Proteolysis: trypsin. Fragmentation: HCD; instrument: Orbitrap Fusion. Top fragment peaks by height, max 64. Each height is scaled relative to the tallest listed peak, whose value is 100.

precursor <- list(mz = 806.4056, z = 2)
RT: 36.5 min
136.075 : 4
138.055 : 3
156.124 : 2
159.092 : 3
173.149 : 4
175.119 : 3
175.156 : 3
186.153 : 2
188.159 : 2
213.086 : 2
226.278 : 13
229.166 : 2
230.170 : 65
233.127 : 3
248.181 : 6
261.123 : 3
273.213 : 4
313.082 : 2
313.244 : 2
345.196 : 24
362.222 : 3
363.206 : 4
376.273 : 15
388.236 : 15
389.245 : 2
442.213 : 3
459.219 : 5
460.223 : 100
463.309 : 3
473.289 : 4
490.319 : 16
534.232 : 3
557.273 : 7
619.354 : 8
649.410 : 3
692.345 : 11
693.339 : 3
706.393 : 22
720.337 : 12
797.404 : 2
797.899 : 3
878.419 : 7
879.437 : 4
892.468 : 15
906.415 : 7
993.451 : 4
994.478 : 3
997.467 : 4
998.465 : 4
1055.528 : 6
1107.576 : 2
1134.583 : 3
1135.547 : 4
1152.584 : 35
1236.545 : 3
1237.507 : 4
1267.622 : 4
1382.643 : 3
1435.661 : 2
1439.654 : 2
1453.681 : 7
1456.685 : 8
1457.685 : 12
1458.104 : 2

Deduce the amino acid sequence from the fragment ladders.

The neutral mass is 1610.797 Da for the 2+ precursor at m/z 806.4056.

From a start of water plus a proton (19.018), the y ions read from the C-terminal end:
y1 376.273: +357.255 = K(+229.16)
y2 490.319: +114.046 = N
y3 619.354: +129.035 = E
y4 706.393: +87.039 = S
y5 892.468: +186.075 = W
y6 1055.528: +163.060 = Y
y7 1152.584: +97.056 = P
y8 1267.622: +115.038 = D
Gap from the last y ion to MH+: 344.18 = D with the terminal +229.16

From a start of one proton (1.007), the b ions read from the N-terminal end:
b1 345.196: +344.189 = D with the terminal +229.16
b2 460.223: +115.027 = D
b3 557.273: +97.050 = P
b4 720.337: +163.064 = Y
b5 906.415: +186.078 = W
b6 993.451: +87.036 = S
b8 1236.545: +243.094 = a gap that could be D + Q, or E + N, or G + W
MH+ less water exceeds the last b ion by 357.25, corresponding to K(+229.16)

The peptide assignment is [+229.1629]-DDPYWSENK[+229.1629], for which the calculated mass is 1610.798 Da.

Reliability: confident
Fragment matches: b2 460.223, tag ion 230.170, y7 1152.584, b1 345.196, y4 706.393, y2 490.319, y1 376.273, y5 892.468, b4 720.337, a4 692.345, y3 619.354, b5 906.415, a5 878.419, b3 557.273, y6 1055.528, y8 1267.622, b6 993.451, y7-17 1135.547, y2-17 473.289, imm. Y 136.075, int PYWS 534.232, y7-18 1134.583, int PY 261.123, imm. W 159.092, b8 1236.545, b2-18 442.213, prec-17^2 797.899, int PY-28 233.127, prec-18^2 797.404, int DP 213.086